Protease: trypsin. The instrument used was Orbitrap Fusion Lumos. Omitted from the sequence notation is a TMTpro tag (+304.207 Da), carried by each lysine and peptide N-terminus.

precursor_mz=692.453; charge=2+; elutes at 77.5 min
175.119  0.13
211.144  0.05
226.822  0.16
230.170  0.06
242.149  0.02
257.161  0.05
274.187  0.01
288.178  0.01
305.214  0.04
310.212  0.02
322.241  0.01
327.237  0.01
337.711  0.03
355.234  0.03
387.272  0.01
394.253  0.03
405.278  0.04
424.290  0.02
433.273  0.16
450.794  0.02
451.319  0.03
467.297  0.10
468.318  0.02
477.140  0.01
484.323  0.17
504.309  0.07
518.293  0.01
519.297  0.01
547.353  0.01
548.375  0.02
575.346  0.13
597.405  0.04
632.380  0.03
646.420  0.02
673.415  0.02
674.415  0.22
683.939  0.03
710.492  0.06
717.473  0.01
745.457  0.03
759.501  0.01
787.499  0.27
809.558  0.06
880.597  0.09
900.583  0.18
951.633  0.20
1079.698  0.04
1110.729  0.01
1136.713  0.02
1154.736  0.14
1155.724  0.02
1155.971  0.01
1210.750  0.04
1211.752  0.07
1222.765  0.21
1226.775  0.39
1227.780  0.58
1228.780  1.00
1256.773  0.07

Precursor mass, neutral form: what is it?
That works out to 1382.891 Da: (m/z − 1.00728) × 2.

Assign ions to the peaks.
- 787.499: b5
- 674.415: b4
- 951.633: y9
- 900.583: b6
- 484.323: y4
- 433.273: b1
- 175.119: y1
- 575.346: b3
- 467.297: y4-NH3
- 880.597: y8
- 504.309: b2
- 710.492: y6
- 809.558: y7
- 257.161: y2-NH3
- 305.214: intact tag
- 597.405: y5
- 355.234: internal AAVL
- 683.939: p-NH3^2
- 310.212: internal PIV
- 242.149: internal AAV
- 646.420: a4
- 274.187: y2
- 759.501: a5
- 387.272: y3
- 1110.729: b8
- 547.353: a3

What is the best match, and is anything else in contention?
QAAVLIPIVR 99%

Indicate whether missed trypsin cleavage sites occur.
There are none.